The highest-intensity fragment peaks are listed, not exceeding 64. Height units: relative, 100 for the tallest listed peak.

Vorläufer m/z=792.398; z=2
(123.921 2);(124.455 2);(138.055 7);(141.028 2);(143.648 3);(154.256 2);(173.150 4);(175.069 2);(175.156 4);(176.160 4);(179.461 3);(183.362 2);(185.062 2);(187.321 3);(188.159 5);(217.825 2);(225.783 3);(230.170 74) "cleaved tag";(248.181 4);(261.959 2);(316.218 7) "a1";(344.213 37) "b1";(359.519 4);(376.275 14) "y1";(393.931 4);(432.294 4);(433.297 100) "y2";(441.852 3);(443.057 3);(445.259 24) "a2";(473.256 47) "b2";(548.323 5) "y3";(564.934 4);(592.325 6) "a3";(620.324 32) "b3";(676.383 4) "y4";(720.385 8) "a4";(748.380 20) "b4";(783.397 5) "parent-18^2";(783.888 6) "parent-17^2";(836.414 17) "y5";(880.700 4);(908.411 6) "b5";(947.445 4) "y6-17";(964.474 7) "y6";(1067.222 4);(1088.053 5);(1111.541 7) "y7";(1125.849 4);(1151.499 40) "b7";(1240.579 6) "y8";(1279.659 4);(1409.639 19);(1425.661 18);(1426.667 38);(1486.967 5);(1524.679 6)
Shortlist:
* [TMT6plex]-NEFQC[Carbamidomethyl]QDGK[TMT6plex] - 0.99
Mods: a TMT 6/10/11-plex tag on the N-terminus, carbamidomethylation on C5 and a TMT 6/10/11-plex tag on K9 | Chemical formula: C61[13C]8H108N16[15N]2O22S | Matched intensity: 72% | Protein: Low-density lipoprotein receptor (LDLR, P01130) | Protein positions: 30-38 | Neutral mass: 1582.781 Da

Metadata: In terms of species, the sample is from Homo sapiens. Digestion was done with trypsin. The instrument in this experiment was Q Exactive; ions were fragmented by HCD.